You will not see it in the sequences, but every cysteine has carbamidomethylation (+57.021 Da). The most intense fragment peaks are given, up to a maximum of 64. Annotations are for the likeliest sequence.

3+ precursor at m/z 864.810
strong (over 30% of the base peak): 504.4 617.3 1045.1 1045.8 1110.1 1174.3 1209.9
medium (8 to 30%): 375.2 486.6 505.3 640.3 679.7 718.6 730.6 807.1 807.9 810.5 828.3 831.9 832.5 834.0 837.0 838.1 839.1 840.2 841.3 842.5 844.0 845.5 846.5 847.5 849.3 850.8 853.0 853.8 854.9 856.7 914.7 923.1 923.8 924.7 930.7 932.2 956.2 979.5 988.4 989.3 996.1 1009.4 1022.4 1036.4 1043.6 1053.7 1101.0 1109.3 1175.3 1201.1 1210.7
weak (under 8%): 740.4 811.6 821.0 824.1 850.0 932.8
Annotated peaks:
375.2  y3
504.4  y4
617.3  y5
730.6  y6
930.7  y8
1043.6  y9
810.5  b8
932.2  b18^2+
1045.1  b20^2+
1110.1  b21^2+
1174.3  b22^2+
1209.9  b23^2+
842.5  y7-NH3
1036.4  b20-H2O^2+
505.3  y4 isotope
811.6  b8 isotope
Hits:
* GLKESPVVPLAESELLAEILEEAR: 0.90
Modifications: none | Calculated monoisotopic mass: 2591.4058 Da | Cleavages seen: 9 of 23

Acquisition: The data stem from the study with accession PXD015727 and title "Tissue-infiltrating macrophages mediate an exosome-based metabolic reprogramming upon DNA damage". organism=Mus musculus. Conditions of this sample: run type: fraction series; material: bone marrow-derived macrophage conditioned medium; medium: serum-free medium; time: 24 hours culture; extract: SDS-PAGE gel slices, in-gel trypsin digest. The peptides come from proteins digested with trypsin. Recorded on LTQ Orbitrap. Fragment masses are of low resolution, good to about 0.5 m/z.